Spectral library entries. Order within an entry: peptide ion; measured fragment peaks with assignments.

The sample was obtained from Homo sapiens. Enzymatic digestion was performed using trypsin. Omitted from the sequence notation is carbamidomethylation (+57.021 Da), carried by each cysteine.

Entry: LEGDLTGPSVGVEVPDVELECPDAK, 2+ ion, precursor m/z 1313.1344
171.076 33
204.086 45
215.139 31 a2
218.150 55 y2
243.134 40 b2
302.099 46 internal EGD
369.174 36
387.188 39 a4
415.181 96 b4
424.218 43
430.230 179 y4
498.218 65
500.271 44
516.229 31
555.229 28
569.294 44 internal PSVGVE
573.246 48
590.260 217 y5
611.304 70 b6-H2O
626.317 29
629.313 49 b6
668.346 74
683.327 69 internal PDVELE
686.336 72 b7
702.330 27
709.357 55
719.305 109 y6
725.386 42
727.365 32
783.386 35 b8
820.394 28
826.422 31
832.389 169 y7
838.396 40
843.352 68
852.413 78 b9-H2O
870.417 35 b9
933.465 74
943.420 31 y8-H2O
951.476 127 b10-H2O
961.430 123 y8
969.485 89 b10
1055.433 47
1060.497 134 y9
1107.563 42 b12-H2O
1175.541 49
1254.594 70
1272.576 999 y11
1353.686 49 b14
1371.646 229 y12
1451.678 35
1482.685 48 y13-H2O
1500.686 289 y13
1599.759 80 y14
1656.781 542 y15
1658.767 146
1659.728 32
1756.848 44
1842.891 31 y17
1939.942 40 y18
1940.929 155
1996.955 239 y19
2097.998 43 y20
2560.250 34
ID confidence: 0.99

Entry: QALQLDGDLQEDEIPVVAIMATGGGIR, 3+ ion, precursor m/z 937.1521
143.118 49
147.113 62
159.092 89
169.133 137 internal PV-CO
173.128 59
175.119 142 y1
183.149 43 internal IP-CO
185.165 54
197.128 156 internal PV
201.124 66
211.144 44 internal IP
212.103 38
213.160 49
215.139 48
219.174 459
228.133 39 internal GGI
240.134 37
242.150 59 internal LQ
245.077 38 internal ED
296.196 105 internal PVV
313.188 58 b3
353.162 41
367.236 89 internal PVVA
371.174 64
459.268 44 y5
553.280 36
554.305 43
560.316 71 y6
600.351 36
631.357 160 y7
670.379 37
737.360 37
762.395 241 y8
836.423 59
841.400 85 b8
865.431 74
875.482 113 y9
876.468 55
919.474 158 y18-H2O^2
928.471 37 y18^2
946.517 204 y10
952.469 63
954.485 94 b9
956.460 38
969.500 38
1013.500 77
1022.536 71
1045.577 175 y11
1050.535 40
1064.536 119 b10-H2O
1066.530 83
1082.544 58 b10
1164.611 74
1169.583 123
1197.617 48
1223.633 42
1241.704 893 y13
1263.697 56
1264.671 51
1362.741 114
1407.720 39
1455.670 121 b13
1568.758 65 b14
1872.973 999
ID confidence: 0.99

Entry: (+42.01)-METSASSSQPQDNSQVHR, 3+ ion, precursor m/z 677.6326
146.063 79 a1
147.113 58
171.077 43
174.058 104 b1
175.119 89 y1
185.092 35
203.102 20
213.087 30
216.098 29
226.119 26
249.160 421
260.197 36
277.155 118
282.107 24
300.121 30
303.098 68 b2
312.178 59 y2
334.178 27
335.135 28
386.137 37 b3-H2O
455.159 42
458.242 33
473.170 39 b4-H2O
475.289 44
544.206 21 b5-H2O
562.320 60
597.007 21
597.268 22
612.285 33
618.267 37
626.342 27 y5
659.324 33
660.323 55
663.370 102
740.382 75 y6
749.305 49
778.395 191
851.370 20
852.360 24
855.408 101 y7
878.421 54
889.418 76
906.450 102
983.467 47 y8
992.466 27
1003.466 21
1007.470 25
1020.498 77
1060.493 112
1063.492 48 y9-NH3
1077.515 714
1080.518 999 y9
1190.562 69 y10-H2O
1208.580 31 y10
1223.553 25
1240.579 216
1295.605 48 y11
1335.636 48
1353.663 572
1382.642 50 y12
1469.676 79 y13
1540.708 45 y14
1627.737 36 y15
1728.788 24 y16
ID confidence: 0.99